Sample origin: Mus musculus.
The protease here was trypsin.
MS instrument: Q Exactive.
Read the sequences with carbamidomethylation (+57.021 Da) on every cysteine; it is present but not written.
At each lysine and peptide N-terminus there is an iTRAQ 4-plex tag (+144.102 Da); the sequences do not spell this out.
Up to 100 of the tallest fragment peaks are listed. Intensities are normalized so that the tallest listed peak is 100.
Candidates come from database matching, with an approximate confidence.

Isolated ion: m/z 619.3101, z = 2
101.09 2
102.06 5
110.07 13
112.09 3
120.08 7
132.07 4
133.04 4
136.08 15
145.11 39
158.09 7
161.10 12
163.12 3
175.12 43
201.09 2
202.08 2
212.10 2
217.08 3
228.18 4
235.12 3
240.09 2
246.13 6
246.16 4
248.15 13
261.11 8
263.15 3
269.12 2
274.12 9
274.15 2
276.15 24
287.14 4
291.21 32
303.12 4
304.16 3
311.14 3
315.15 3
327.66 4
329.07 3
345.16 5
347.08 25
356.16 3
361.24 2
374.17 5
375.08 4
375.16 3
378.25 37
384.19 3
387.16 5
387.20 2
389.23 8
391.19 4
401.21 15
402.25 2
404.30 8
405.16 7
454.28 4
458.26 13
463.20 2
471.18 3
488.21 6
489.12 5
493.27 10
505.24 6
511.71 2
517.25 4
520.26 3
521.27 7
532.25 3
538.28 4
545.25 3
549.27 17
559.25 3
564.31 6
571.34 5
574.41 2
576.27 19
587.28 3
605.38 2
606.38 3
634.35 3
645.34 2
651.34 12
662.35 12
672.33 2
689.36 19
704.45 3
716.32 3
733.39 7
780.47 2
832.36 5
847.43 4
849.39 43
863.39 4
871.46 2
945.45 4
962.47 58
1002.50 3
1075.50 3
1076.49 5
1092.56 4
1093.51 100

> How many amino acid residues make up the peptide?
9 amino acid residues.

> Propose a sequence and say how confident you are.
MLCLANSER [high, 99%]

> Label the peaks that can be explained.
mz,ion
102.06,Imm-E
112.09,Imm-R-NH3
133.04,Imm-C(cam)
145.11,cleaved tag
158.09,y1-NH3
175.12,y1
248.15,a1
276.15,b1
287.14,y2-NH3
304.16,y2
345.16,CLA internal
361.24,a2
374.17,y3-NH3
387.20,LCL internal
389.23,b2
391.19,y3
488.21,y4-NH3
505.24,y4
521.27,a3
549.27,b3
559.25,y5-NH3
576.27,y5
634.35,a4
662.35,b4
672.33,y6-NH3
689.36,y6
733.39,b5
832.36,y7-NH3
847.43,b6
849.39,y7
945.45,y8-NH3
962.47,y8